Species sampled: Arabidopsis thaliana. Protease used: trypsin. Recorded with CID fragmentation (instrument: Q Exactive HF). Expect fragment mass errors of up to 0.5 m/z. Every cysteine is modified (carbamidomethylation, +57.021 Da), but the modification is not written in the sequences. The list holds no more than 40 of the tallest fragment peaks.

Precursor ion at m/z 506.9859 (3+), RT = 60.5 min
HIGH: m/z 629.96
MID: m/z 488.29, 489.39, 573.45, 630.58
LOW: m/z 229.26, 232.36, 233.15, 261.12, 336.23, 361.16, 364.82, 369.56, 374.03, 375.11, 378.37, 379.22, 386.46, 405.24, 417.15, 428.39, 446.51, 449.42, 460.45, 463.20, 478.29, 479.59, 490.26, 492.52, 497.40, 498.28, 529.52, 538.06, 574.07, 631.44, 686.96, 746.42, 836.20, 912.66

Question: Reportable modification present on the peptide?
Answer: Negative.

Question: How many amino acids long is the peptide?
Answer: 13 residues in total.

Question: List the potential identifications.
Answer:
1) FLLAFQAVKQLLK | 99%

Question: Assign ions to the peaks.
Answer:
- 233.15: a2
- 261.12: b2
- 538.06: y9++
- 573.45: y10++
- 629.96: y11++
- 630.58: b11++

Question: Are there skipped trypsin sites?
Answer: The sequence shows 1: after K9.